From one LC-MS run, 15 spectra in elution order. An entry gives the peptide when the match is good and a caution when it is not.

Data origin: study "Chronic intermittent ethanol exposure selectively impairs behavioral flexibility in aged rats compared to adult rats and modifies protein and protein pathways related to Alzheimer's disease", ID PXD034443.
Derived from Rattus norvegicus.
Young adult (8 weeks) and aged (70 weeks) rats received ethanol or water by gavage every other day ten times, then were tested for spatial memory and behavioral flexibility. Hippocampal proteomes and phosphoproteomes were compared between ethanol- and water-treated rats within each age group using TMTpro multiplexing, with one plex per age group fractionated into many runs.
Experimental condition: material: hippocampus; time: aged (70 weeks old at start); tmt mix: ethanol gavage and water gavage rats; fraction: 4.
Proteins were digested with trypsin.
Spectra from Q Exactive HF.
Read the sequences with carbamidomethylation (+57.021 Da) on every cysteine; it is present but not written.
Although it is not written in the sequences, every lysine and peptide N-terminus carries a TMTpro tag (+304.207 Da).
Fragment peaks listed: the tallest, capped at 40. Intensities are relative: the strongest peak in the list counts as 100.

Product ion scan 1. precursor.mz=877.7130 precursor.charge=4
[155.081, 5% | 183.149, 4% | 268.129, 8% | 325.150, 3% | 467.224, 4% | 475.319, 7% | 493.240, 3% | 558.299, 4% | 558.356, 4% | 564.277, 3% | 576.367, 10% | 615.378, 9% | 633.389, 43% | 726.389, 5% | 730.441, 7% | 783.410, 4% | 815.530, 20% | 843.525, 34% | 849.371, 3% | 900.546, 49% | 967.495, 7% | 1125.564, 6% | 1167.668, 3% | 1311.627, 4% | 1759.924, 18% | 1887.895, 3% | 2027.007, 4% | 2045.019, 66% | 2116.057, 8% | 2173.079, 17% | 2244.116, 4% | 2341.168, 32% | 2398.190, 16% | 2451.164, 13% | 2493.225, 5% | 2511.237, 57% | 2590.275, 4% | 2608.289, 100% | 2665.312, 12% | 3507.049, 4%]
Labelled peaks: none made
Proposed peptide: no reliable match

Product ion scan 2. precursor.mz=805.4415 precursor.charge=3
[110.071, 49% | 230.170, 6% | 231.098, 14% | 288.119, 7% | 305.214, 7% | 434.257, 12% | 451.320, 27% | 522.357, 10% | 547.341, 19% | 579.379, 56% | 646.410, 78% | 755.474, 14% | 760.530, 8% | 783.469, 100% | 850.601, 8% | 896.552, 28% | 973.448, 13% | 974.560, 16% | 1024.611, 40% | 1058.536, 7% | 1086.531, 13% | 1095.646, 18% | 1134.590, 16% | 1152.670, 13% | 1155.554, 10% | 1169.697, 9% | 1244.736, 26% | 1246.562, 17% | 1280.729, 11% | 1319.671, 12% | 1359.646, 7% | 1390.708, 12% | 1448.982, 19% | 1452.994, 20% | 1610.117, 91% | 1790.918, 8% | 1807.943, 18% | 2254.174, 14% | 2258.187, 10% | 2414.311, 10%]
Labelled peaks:
mz,ion
110.071,immonium H
305.214,cleaved tag
434.257,b1
451.320,y1
522.357,y2
547.341,b2
579.379,y3
646.410,b3
755.474,a4
783.469,b4
896.552,b5
974.560,y7
1024.611,b6
1095.646,b7
1134.590,y8
1152.670,b8
1280.729,b9
1319.671,y10
1390.708,y11
2414.311,prec
Proposed peptide: EIVHIQAGQCGN[-17.0265]QIGAK
Probability correct: 30%
Alternative assignments: EIVHLQAGQCGN[-17.0265]QIGAK [30%]; EIVHIQAGQCGNQ[-17.0265]IGAK [15%]

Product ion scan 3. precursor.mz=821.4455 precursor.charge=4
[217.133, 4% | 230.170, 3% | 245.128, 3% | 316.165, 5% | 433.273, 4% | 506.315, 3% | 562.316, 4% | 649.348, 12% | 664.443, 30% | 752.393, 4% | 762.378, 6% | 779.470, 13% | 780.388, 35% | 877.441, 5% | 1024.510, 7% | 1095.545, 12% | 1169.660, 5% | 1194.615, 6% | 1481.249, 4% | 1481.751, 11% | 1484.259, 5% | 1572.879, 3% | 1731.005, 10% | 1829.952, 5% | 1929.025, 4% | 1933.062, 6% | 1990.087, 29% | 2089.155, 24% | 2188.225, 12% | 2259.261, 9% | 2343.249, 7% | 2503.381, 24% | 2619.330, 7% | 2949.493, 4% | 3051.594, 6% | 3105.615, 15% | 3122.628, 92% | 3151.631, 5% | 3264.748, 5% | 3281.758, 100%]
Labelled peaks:
mz,ion
217.133,internal PF-CO
245.128,internal PF
316.165,internal PFA
433.273,b1
562.316,b2
649.348,b3
664.443,y3
752.393,a4
762.378,b4-H2O
779.470,y4
780.388,b4
877.441,b5
1024.510,b6
1095.545,b7
1169.660,y7
1194.615,b8
1731.005,y9
1933.062,y11
1990.087,y12
2089.155,y13
2188.225,y14
2259.261,y15
2503.381,y17
2619.330,b18
Proposed peptide: QESMPFAVVGSDKEYQVN[+0.9840]GKR
Probability correct: 99%
Chemical formula: C126[13C]21H235N31[15N]6O44S; Share of listed intensity explained: 51%; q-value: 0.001

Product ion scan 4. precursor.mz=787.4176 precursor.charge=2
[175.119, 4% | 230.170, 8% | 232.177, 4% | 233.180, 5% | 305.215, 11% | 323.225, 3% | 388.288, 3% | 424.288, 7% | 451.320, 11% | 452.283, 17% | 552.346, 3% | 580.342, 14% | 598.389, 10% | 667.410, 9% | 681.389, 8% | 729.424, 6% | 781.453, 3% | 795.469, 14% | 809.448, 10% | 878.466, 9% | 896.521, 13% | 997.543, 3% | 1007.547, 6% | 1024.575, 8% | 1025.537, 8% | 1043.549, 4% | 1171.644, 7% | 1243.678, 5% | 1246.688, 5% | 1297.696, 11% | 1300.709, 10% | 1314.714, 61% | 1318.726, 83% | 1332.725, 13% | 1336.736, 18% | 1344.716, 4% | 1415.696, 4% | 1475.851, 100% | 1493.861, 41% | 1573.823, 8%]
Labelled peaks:
mz,ion
305.215,cleaved tag
424.288,a1
451.320,y1
452.283,b1
552.346,a2
580.342,b2
598.389,y2
667.410,y3-H3PO4
681.389,b3
781.453,a5
795.469,y5-H3PO4
809.448,b5
878.466,b6-H3PO4
896.521,y6-H3PO4
1024.575,y7-H3PO4
1025.537,b7-H3PO4
1573.823,prec
Proposed peptide: FQTGAS[+79.9663]FK
Probability correct: 99%
Chemical formula: C57[13C]14H111N12[15N]4O21P; Share of listed intensity explained: 29%; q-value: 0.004

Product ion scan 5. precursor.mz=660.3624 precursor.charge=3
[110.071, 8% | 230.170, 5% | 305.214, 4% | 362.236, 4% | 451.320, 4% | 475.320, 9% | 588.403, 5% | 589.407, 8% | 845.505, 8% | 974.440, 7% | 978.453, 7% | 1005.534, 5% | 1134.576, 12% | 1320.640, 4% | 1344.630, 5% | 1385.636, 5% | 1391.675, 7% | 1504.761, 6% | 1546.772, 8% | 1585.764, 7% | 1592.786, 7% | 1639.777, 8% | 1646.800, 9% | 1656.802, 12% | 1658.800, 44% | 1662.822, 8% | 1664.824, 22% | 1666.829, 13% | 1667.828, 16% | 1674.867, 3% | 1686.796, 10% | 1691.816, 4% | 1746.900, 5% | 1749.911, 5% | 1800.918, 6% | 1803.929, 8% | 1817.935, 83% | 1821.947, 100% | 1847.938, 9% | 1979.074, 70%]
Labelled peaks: none made
Proposed peptide: unassigned

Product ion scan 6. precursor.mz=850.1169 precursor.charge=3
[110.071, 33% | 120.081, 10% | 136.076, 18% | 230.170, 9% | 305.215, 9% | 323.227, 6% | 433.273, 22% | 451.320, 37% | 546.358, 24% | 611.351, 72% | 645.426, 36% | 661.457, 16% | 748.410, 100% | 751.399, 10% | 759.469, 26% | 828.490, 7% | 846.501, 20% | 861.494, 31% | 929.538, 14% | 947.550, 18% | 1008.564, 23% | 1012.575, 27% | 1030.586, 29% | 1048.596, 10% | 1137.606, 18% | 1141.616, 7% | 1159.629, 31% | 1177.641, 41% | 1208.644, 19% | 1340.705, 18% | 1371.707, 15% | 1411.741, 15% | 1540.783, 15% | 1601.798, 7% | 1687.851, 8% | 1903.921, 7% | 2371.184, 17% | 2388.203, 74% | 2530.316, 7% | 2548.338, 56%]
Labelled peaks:
mz,ion
110.071,immonium H
120.081,immonium F
136.076,immonium Y
305.215,cleaved tag
433.273,b1
451.320,y1
546.358,b2
611.351,y2
645.426,b3
748.410,y3
759.469,b4
828.490,b5-H2O
846.501,b5
861.494,y4
929.538,b6-H2O
947.550,b6
1008.564,y5
1030.586,b7-H2O
1048.596,b7
1137.606,y6
1159.629,b8-H2O
1177.641,b8
1208.644,y7
1340.705,b9
1371.707,y8
1411.741,b10
1540.783,b11
1601.798,y10
1687.851,b12
1903.921,y13
2548.338,prec
Proposed peptide: QLVNSTTEYAEFLHCK
Probability correct: 99%
Chemical formula: C101[13C]14H180N24[15N]4O34S; Share of listed intensity explained: 82%; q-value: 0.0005; Cleavage: one end was not made by the enzyme

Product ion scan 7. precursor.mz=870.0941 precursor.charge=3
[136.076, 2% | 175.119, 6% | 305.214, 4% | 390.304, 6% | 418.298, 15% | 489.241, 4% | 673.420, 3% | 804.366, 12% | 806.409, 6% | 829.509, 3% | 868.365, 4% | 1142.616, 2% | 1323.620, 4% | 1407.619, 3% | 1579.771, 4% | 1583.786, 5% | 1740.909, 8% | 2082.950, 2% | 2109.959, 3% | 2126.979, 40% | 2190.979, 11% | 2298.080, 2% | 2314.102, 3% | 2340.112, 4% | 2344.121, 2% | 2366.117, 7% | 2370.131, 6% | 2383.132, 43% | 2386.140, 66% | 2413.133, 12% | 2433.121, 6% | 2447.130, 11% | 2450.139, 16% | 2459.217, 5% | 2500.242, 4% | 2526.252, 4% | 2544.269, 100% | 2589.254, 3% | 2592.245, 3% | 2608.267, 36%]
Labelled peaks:
mz,ion
136.076,immonium Y
175.119,y1
305.214,cleaved tag
390.304,a1
418.298,b1
673.420,b4
804.366,y7-CH4SO
829.509,b6
868.365,y7
1740.909,b14
2126.979,y20-CH4SO
2190.979,y20
2608.267,prec
Proposed peptide: IPSAVGYQPTLATDMGTM[+15.9949]QER, carrying a sodium ion in place of a proton (+21.982 Da) at an undetermined site
Probability correct: 20%
Alternative assignments: IPSAVGYQPTLATDM[+15.9949]GTMQER with a sodium ion in place of a proton (+21.982 Da); the site is not settled [20%]
Too few site-determining ions to place the modification firmly.

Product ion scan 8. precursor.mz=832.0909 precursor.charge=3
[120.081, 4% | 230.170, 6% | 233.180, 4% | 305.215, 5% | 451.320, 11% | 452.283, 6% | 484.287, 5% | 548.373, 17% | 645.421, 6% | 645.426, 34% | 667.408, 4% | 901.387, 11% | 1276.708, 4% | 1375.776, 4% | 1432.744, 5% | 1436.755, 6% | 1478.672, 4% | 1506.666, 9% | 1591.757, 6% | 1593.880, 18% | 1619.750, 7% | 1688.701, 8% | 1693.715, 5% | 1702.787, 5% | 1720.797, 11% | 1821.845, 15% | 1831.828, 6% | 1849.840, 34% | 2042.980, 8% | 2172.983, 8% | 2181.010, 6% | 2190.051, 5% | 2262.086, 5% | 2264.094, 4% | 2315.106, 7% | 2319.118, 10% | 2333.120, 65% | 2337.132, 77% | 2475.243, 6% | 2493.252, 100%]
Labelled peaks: none made
Proposed peptide: no peptide assigned

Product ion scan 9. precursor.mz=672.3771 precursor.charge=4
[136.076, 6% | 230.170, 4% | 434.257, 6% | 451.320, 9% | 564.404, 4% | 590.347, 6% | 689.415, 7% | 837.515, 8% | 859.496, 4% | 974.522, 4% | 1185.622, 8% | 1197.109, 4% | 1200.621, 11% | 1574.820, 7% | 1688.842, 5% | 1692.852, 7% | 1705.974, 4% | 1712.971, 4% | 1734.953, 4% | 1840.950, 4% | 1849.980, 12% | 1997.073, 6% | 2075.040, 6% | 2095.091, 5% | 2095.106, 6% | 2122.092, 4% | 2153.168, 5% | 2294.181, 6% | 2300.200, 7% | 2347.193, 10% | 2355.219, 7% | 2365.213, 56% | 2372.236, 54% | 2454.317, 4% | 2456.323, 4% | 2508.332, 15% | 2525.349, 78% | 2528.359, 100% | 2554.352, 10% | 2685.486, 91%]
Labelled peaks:
mz,ion
136.076,immonium Y
434.257,b1
451.320,y1
564.404,y2
590.347,b3
689.415,b4
837.515,y4
974.522,y5
1705.974,y9
1712.971,b10
1849.980,b11
Proposed peptide: EVGVYEALKDDSWLK, carrying a sodium ion in place of a proton (+21.982 Da) at an undetermined site
Probability correct: 40%

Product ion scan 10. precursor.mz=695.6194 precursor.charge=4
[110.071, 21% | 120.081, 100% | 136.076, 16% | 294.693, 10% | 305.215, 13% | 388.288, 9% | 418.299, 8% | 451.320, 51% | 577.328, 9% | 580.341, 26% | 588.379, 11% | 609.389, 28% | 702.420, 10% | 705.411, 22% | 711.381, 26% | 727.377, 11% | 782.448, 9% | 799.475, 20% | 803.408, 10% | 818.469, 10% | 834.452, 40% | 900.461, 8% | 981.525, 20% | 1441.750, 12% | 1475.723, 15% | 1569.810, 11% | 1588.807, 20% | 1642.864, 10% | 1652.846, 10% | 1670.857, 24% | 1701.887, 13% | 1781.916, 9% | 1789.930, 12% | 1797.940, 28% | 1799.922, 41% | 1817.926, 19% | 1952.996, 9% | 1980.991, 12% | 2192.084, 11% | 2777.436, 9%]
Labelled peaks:
mz,ion
110.071,immonium H
120.081,immonium F
136.076,immonium Y
294.693,y2(2+)
305.215,cleaved tag
418.299,b1
451.320,y1
588.379,y2
702.420,y3
705.411,b4
782.448,y4-NH3
799.475,y4
834.452,b5
981.525,b6
1441.750,b10
1475.723,y9
1569.810,b11
1588.807,y10
1642.864,a12
1652.846,b12-H2O
1670.857,b12
1701.887,y11
1781.916,y12-NH3
1789.930,a13
1799.922,b13-H2O
1817.926,b13
1952.996,a14
1980.991,b14
2192.084,b16
Proposed peptide: LGTEEFPLIDQTFYPNHK plus a sodium ion in place of a proton (+21.982 Da), site not determined
Probability correct: 90%

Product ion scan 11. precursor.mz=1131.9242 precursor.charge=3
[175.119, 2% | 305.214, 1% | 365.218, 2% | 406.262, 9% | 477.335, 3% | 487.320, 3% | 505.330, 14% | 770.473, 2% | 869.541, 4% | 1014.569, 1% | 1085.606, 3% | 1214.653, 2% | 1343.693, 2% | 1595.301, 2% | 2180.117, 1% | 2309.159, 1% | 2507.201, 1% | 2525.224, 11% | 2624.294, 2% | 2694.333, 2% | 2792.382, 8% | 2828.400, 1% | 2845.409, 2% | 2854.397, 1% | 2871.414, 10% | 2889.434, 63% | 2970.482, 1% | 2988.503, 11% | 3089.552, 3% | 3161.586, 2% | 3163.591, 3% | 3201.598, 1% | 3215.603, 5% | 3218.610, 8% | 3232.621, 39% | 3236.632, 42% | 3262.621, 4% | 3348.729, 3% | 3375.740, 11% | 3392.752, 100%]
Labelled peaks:
mz,ion
175.119,y1
305.214,cleaved tag
365.218,internal VPPA
406.262,b1
477.335,a2
487.320,b2-H2O
505.330,b2
770.473,b5
869.541,b6
1014.569,y9
1085.606,y10
1214.653,y11
1343.693,y12
2180.117,b19
2309.159,b20
2507.201,y24-H2O
2525.224,y24
2624.294,y25
2694.333,b24
2792.382,y27
2871.414,y28-H2O
2889.434,y28
2970.482,y29-H2O
2988.503,y29
Proposed peptide: TVPPAVPGVTFLSGGQSEEEASLNLNAINR plus a sodium ion in place of a proton (+21.982 Da), site not determined
Probability correct: 40%

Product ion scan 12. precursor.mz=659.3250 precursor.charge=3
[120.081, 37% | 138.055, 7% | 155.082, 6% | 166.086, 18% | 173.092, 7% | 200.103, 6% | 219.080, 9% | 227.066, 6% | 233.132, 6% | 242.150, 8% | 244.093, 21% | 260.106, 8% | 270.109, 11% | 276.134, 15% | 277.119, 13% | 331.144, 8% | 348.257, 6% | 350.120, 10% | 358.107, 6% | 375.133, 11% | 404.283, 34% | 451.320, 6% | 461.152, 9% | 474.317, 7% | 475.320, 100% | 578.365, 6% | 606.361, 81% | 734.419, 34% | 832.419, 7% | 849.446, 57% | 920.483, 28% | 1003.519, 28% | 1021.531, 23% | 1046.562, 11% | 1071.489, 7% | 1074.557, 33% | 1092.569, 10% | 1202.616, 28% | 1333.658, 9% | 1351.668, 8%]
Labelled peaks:
mz,ion
120.081,immonium F
155.082,internal AT-H2O
166.086,y1
173.092,internal AT
200.103,internal AQ
219.080,internal AM[+15.9949]
242.150,internal LQ
244.093,internal QD
260.106,internal MQ
276.134,y2-H2O
277.119,y2-NH3
331.144,internal AMQ
350.120,internal MAM[+15.9949]
375.133,internal MQD
404.283,b1
475.320,b2
578.365,a3
606.361,b3
734.419,b4
832.419,b5-NH3
849.446,b5
920.483,b6
1003.519,b7-H2O
1021.531,b7
1074.557,b8-H2O
1092.569,b8
1202.616,b9-H2O
1333.658,b10-H2O
1351.668,b10
Proposed peptide: VAMQDATAQMAM[+15.9949]LQF
Probability correct: 80%
Alternative assignments: VAMQDATAQM[+15.9949]AMLQF [15%]
Too few site-determining ions to place the modification firmly.

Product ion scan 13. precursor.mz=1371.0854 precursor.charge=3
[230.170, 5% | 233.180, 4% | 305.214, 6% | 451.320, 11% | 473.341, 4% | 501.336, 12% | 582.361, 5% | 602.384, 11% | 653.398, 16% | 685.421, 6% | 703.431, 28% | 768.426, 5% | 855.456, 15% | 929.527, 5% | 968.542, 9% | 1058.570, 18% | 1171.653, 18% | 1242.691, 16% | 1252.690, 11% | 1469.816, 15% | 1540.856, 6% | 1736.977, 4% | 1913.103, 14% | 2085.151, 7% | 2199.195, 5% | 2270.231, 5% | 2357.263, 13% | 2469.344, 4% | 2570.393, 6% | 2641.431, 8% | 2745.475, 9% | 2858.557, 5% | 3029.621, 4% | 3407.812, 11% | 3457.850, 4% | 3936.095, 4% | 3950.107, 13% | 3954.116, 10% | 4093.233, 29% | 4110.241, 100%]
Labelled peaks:
mz,ion
305.214,cleaved tag
451.320,y1
473.341,a2
501.336,b2
582.361,y2
602.384,b3
653.398,y3
685.421,b4-H2O
703.431,b4
768.426,y4
855.456,y5
929.527,b6
968.542,y6
1058.570,b7
1171.653,b8
1242.691,b9
1252.690,y9
1469.816,b11
1540.856,b12
1736.977,b14-H2O
1913.103,y12
2085.151,y14
2199.195,y15
2270.231,y16
2357.263,y17
Proposed peptide: PVTTPEEIAQVATISANGDKDIGNIISDAMK
Probability correct: 99%
Chemical formula: C160[13C]21H303N39[15N]6O59S; Share of listed intensity explained: 55%; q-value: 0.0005

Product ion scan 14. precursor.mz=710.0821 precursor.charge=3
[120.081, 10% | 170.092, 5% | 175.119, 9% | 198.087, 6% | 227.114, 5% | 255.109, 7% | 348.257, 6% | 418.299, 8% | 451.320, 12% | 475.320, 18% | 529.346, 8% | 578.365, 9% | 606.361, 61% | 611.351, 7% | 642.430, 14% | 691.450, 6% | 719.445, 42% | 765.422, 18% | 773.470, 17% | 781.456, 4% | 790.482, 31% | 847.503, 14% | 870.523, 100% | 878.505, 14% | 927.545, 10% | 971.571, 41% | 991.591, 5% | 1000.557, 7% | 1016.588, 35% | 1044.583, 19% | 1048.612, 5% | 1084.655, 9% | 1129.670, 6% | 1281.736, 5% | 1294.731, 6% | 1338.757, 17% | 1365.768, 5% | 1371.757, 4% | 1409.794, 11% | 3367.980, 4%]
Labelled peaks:
mz,ion
175.119,y1
198.087,internal GGT[-18.0106]
255.109,internal GGT[-18.0106]G
418.299,b1
475.320,b2
529.346,y4
578.365,a3
606.361,b3
642.430,y5
691.450,a4
719.445,b4
773.470,y6
790.482,b5
847.503,b6
870.523,y7
971.571,y8
1016.588,a9
1044.583,b9
1084.655,y9
1281.736,y12
1338.757,y13
1409.794,y14
Proposed peptide: LGMIAGGT[-18.0106]GITPMLQLIR
Probability correct: 85%
Chemical formula: C89[13C]7H167N23[15N]2O24S2; Share of listed intensity explained: 79%; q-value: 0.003

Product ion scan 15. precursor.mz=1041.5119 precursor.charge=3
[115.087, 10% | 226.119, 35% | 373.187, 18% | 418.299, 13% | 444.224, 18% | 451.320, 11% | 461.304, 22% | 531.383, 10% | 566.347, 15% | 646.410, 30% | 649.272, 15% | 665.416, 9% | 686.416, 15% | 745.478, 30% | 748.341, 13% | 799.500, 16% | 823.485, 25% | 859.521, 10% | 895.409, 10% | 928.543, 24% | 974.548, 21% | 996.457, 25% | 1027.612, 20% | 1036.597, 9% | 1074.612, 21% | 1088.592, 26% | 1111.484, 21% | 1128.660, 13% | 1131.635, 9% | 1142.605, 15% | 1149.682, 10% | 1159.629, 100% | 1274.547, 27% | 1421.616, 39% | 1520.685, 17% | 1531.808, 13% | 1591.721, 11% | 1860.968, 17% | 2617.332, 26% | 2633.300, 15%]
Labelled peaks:
mz,ion
226.119,internal PQ
373.187,internal PQF
418.299,b1
444.224,internal APQF
531.383,b2
646.410,b3
649.272,y5
745.478,b4
748.341,y6
859.521,b5
895.409,y7
974.548,b6
996.457,y8
1088.592,b7
1111.484,y9
1131.635,a8
1142.605,b8-NH3
1159.629,b8
1274.547,y10
1421.616,y11
1520.685,y12
1531.808,b11
1591.721,y13
Proposed peptide: ILDVNDNAPQFAVFYDTFVCENAR
Probability correct: 99%
Chemical formula: C134[13C]7H209N33[15N]2O43S; Share of listed intensity explained: 65%; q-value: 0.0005